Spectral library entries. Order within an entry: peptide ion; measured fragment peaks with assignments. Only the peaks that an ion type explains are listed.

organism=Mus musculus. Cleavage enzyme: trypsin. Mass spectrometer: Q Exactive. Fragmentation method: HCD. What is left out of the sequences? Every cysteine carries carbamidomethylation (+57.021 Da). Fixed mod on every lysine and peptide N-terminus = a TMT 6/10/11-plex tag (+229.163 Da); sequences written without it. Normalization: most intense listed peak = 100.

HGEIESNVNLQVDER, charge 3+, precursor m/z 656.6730
	553.294;100 "b3"
	304.162;90 "y2"
	277.150;40 "b3^2+"
	175.119;33 "y1"
	666.378;31 "b4"
	398.214;26 "b5^2+"
	333.692;26 "b4^2+"
	873.444;23 "y7"
	230.170;22 "whole tag"
	367.229;22 "b1"
	795.421;18 "b5"
	646.316;17 "y5"
	432.725;16 "b6-H2O^2+"
	759.401;15 "y6"
	102.056;13 "Imm-E"
	424.251;13 "b2"
	525.300;12 "a3"
	202.083;12 "int(SN)"
	489.747;10 "b7-H2O^2+"
	996.498;10 "b7"
	518.258;10 "y4"
	864.443;9 "b6-H2O"
	419.189;9 "y3"
	184.118;8 "b1^2+"
	441.729;8 "b6^2+"
	286.151;7 "y2-H2O"
	638.383;6 "a4"
	389.208;6 "b5-H2O^2+"
	629.286;6 "y5-NH3"
	214.119;6 "int(NV)"
	339.234;6 "a1"
	243.135;6 "int(EI)"
	856.418;6 "y7-NH3"
	287.135;5 "y2-NH3"
Conf.: confident

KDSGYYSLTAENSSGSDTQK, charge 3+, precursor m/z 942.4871
	630.338;100 "b7^2+"
	621.332;93 "b7-H2O^2+"
	351.731;72 "b2^2+"
	605.382;69 "y3"
	586.822;62 "b6^2+"
	230.170;61 "whole tag"
	728.398;58 "b9-H2O^2+"
	376.276;58 "y1"
	505.290;52 "b5^2+"
	864.462;36 "y6"
	686.879;33 "b8^2+"
	677.874;31 "b8-H2O^2+"
	951.495;27 "y7"
	737.404;26 "b9^2+"
	504.334;24 "y2"
	1038.528;21 "y8"
	702.455;20 "b2"
	720.408;18 "y4"
	423.758;18 "b4^2+"
	1009.575;17 "b5"
	807.441;15 "y5"
	136.076;15 "Imm-Y"
	981.576;12 "a5"
	763.915;11 "b10-H2O^2+"
	1152.568;11 "y9"
	173.092;10 "int(TA)"
	1172.633;10 "b6"
	772.922;10 "b10^2+"
	1259.669;9 "b7"
	837.442;9 "b11^2+"
	395.247;9 "b3^2+"
	487.308;8 "y2-NH3"
	145.097;8 "int(TA-CO)"
Conf.: confident

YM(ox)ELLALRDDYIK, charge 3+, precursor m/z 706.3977
	685.063;100 "prec-CH4SO^3+"
	230.170;97 "whole tag"
	365.239;57 "a1"
	376.276;54 "y1"
	652.424;49 "y3"
	831.481;27 "b5-CH4SO"
	718.398;24 "b4-CH4SO"
	605.314;23 "b3-CH4SO"
	489.360;23 "y2"
	393.234;19 "b1"
	902.519;17 "b6-CH4SO"
	882.477;14 "y5"
	136.076;14 "Imm-Y"
	767.450;12 "y4"
	724.938;10 "y10^2+"
	476.272;8 "b2-CH4SO"
	669.311;7 "b3"
	780.454;6 "y11-H2O^2+"
	782.397;5 "b4"
Conf.: confident

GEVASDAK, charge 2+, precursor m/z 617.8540
	230.171;100 "whole tag"
	447.314;49 "y2"
	416.235;32 "b2"
	788.399;27 "b6"
	586.341;26 "b4"
	376.275;24 "y1"
	515.303;21 "b3"
	388.240;12 "a2"
	287.192;12 "b1"
Conf.: confident